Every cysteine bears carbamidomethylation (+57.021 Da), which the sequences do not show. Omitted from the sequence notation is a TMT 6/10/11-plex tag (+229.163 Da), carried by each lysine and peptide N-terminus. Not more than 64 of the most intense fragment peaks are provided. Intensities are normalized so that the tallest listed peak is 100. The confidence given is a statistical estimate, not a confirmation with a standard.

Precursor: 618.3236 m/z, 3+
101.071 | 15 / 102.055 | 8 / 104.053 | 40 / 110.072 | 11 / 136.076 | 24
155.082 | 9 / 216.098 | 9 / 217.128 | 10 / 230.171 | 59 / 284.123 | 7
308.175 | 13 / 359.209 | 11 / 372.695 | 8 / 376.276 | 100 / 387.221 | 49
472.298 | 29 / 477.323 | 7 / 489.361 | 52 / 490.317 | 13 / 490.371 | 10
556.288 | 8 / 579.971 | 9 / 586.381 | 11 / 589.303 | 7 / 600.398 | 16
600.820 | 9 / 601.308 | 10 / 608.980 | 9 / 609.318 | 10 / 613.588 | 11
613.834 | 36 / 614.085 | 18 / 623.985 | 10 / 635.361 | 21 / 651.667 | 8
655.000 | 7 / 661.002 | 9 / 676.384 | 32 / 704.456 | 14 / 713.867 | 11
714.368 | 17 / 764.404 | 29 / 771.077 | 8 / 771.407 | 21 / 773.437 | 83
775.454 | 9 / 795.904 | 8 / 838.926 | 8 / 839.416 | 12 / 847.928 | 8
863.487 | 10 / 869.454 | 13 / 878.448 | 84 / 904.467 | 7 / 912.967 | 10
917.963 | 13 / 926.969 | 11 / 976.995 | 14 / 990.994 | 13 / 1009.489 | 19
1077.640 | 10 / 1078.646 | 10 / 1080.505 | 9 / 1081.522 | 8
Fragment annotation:
376.276 → y(1) +K
490.317 → y(2) +N
676.384 → y(4) +GE
773.437 → y(5) +P
387.221 → y(5)²⁺
359.209 → b(1) +E
472.298 → b(2) +I
635.361 → b(3) +Y
764.404 → b(4) +E
878.448 → b(5) +N
1009.489 → b(6) +M
155.082 → internal-PG
284.123 → internal-PGE
102.055 → imm E
104.053 → imm M
136.076 → imm Y
230.171 → intact tag
Peptide: EIYENMAPGENK [very high]
Molecular formula: C75[13C]8H131N17[15N]2O26S
Calculated monoisotopic mass: 1851.9442 Da
Error: +2.5 ppm
Backbone bonds with an ion: 10 of 11
Species: Rattus norvegicus
Neutral mass: 1851.949 Da

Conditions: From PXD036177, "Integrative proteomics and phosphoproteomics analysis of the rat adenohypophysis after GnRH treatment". The sample was taken from Rattus norvegicus. Conditions of this sample: material: adenohypophysis; multiplexed conditions: negative control and GnRH (gonadorelin) treated. Protease for the digest: trypsin. Recorded with HCD fragmentation (instrument: Q Exactive HF).